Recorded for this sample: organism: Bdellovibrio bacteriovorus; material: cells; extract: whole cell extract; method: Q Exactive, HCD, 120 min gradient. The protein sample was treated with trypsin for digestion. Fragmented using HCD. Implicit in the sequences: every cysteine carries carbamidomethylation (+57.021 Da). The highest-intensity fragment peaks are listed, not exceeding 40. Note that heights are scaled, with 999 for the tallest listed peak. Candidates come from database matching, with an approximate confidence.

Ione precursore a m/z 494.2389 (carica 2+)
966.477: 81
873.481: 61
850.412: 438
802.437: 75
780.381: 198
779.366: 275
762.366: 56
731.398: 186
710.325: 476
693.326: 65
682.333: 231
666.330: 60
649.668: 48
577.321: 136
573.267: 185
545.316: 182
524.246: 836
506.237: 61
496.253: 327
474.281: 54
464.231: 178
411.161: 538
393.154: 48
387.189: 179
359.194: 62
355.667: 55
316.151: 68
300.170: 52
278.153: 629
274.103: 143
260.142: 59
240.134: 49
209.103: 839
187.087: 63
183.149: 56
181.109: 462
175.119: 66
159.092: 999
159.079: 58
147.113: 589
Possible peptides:
- HASDLWMK (0.99)
Modifications: none
Calculated mass: 986.4644 Da
Mass error: -1.2 ppm
Matched intensity: 80%
Cleavages seen: 6 of 7
Order not shown by the fragments: S3-D4
Labelled peaks: y1 147.113, y2 278.153, y3 464.231, y4 577.321, y7 850.412, b2 209.103, b4 411.161, b5 524.246, b6 710.325, b6++ 355.667, y2-H2O 260.142, b4-H2O 393.154, b5-H2O 506.237, a2 181.109, a5 496.253, a6 682.333, internal-ASD 274.103, internal-LW 300.170, internal-SDL 316.151, internal-ASDL 387.189, imm. W 159.092